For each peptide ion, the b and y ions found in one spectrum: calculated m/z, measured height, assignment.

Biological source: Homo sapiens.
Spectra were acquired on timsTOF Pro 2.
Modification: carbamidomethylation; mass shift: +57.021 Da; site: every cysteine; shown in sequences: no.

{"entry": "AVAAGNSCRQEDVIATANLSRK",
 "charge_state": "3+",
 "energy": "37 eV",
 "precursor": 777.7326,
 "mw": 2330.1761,
 "peak_mz": [242.150,313.187,395.233,430.751,487.293,571.283,572.762,617.373,630.275,679.810,688.410,736.352,789.458,822.394,860.495,924.473,973.579,1010.005,1015.474,1045.524,1072.647,1081.043,1144.516,1187.674,1259.543,1316.717,1358.612,1444.775],
 "h": [295,562,653,710,562,278,545,648,636,1000,591,324,182,574,892,688,392,642,483,364,449,472,352,57,506,74,222,284],
 "assignment": ["b3","b4","y7++","y8++","y9++","b7","b11++","y5","b12++","b13++","y6","b14++","y7","b16++","y8","y16++","y9","y18++","b10","y19++","y10","y20++","b11","y11","b12","y12","b13","y13"]}

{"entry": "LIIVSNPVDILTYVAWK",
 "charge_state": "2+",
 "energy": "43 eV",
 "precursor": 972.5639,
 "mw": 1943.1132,
 "peak_mz": [227.175,333.192,340.259,404.229,439.328,503.298,526.360,640.403,666.361,737.456,767.409,836.524,880.493,951.551,993.577,1064.635,1108.604,1177.719,1207.672,1304.725,1418.768,1505.800,1604.868],
 "h": [823,216,561,871,414,392,1000,746,306,241,315,224,254,207,250,384,254,293,159,845,366,203,108],
 "assignment": ["b2","y2","b3","y3","b4","y4","b5","b6","y5","b7","y6","b8","y7","b9","y8","b10","y9","b11","y10","y11","y12","y13","y14"]}

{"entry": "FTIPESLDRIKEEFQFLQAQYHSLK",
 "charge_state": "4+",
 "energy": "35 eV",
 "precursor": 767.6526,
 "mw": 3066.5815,
 "peak_mz": [347.229,423.727,484.288,544.298,617.833,647.351,675.335,681.862,755.396,775.410,846.447,853.443,884.439,903.446,917.473,974.505,991.007,1047.549,1083.079,1087.589],
 "h": [637,605,430,332,511,386,413,332,247,238,305,579,273,1000,462,292,596,386,278,404],
 "assignment": ["y3","y7++","y4","y9++","y10++","y5","b6","y11++","y12++","y6","y7","b14++","y14++","b8","b15++","y8","b16++","b17++","y17++","y9"]}

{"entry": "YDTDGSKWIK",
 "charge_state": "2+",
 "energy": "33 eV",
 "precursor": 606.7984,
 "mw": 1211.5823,
 "peak_mz": [260.197,279.098,380.145,446.276,495.172,552.194,574.371,639.226,661.403,718.425,767.321,833.452,934.499,953.400,1049.526,1066.484],
 "h": [348,252,244,537,500,330,285,296,233,319,315,270,1000,244,833,337],
 "assignment": ["y2","b2","b3","y3","b4","b5","y4","b6","y5","y6","b7","y7","y8","b8","y9","b9"]}

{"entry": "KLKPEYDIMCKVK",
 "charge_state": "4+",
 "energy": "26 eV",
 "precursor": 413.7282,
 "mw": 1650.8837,
 "peak_mz": [242.186,437.737,534.307,596.377,665.347,753.396,759.440,778.431,874.467,987.551,1056.522,1118.591],
 "h": [438,760,491,497,1000,380,625,117,661,345,333,526],
 "assignment": ["b2","b7++","y4","b5","y5","b12++","b6","y6","b7","b8","y8","b9"]}

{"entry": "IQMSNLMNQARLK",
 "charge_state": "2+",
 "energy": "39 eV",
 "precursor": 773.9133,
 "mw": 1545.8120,
 "peak_mz": [242.150,373.190,416.298,460.222,487.335,574.265,615.394,687.349,729.437,860.477,932.433,973.561,1060.491,1087.604,1174.636,1305.677],
 "h": [779,1000,369,517,369,664,828,656,762,803,541,746,524,795,418,418],
 "assignment": ["b2","b3","y3","b4","y4","b5","y5","b6","y6","y7","b8","y8","b9","y9","y10","y11"]}

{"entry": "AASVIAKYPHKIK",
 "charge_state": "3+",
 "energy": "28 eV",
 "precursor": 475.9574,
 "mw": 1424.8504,
 "peak_mz": [260.197,388.292,442.266,492.803,525.351,549.345,583.838,598.879,622.404,642.395,785.467,913.562,984.599,1038.573,1097.683],
 "h": [449,412,529,185,311,1000,256,655,412,567,517,302,395,240,151],
 "assignment": ["y2","y3","b5","y8++","y4","y9++","b11++","y10++","y5","y11++","y6","y7","y8","b10","y9"]}

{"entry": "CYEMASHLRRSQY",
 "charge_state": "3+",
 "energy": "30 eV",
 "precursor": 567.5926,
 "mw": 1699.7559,
 "peak_mz": [310.140,324.101,355.191,397.172,411.733,453.144,480.262,523.778,553.273,559.297,574.752,584.184,624.817,655.221,689.338,696.319,709.374,742.253,760.348,770.870,822.458,879.312,959.517,1046.549,1117.586,1148.498,1248.627],
 "h": [21,67,13,6,34,168,25,88,12,122,8,10,266,13,1000,14,11,9,4,438,7,3,1,3,8,1,14],
 "assignment": ["y2","b2","y5++","y3","y6++","b3","y7++","y8++","y4","y9++","b9++","b4","y10++","b5","y11++","b11++","y5","b6","b12++","y12++","y6","b7","y7","y8","y9","b9","y10"]}

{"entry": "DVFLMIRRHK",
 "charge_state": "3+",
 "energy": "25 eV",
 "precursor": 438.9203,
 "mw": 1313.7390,
 "peak_mz": [362.171,420.753,440.273,475.255,477.295,550.829,600.363,709.458],
 "h": [153,314,198,118,255,1000,228,20],
 "assignment": ["b3","y6++","y3","b4","y7++","y8++","y9++","y5"]}

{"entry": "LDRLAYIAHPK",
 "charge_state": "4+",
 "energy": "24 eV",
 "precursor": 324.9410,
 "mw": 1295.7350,
 "peak_mz": [244.166,385.219,452.262,565.346,569.341,592.333],
 "h": [645,81,807,839,379,1000],
 "assignment": ["y2","b3","y4","y5","b5","y10++"]}

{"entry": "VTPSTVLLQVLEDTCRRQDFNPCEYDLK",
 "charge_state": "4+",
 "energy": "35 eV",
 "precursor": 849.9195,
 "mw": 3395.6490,
 "peak_mz": [385.208,585.324,924.413,1058.962,1185.525],
 "h": [645,753,527,764,1000],
 "assignment": ["b4","b6","y7","y16++","y9"]}

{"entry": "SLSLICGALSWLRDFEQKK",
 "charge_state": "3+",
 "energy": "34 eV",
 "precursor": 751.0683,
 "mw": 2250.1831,
 "peak_mz": [201.123,288.155,401.239,514.324,532.298,625.338,668.854,725.396,760.915,789.425,802.413,869.441,925.983,950.505,982.525,1026.041,1449.785],
 "h": [400,369,225,471,434,348,415,206,98,348,117,298,292,89,455,1000,219],
 "assignment": ["b2","b3","b4","b5","y8++","y9++","y10++","y11++","y12++","y13++","b8","y14++","y15++","y7","y16++","y17++","y11"]}

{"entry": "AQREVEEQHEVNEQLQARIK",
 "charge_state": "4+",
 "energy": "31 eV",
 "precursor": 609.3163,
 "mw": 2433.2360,
 "peak_mz": [485.247,487.335,554.263,615.394,618.784,664.370,668.318,713.358,725.339,728.478,732.900,789.861,842.400,853.890,970.459,1009.980,1107.518],
 "h": [972,701,1000,421,729,565,612,290,949,556,603,855,336,631,238,388,481],
 "assignment": ["b4","y4","b9++","y5","b10++","y11++","b11++","b6","b12++","y6","y12++","b13++","b7","b14++","b8","b17++","b9"]}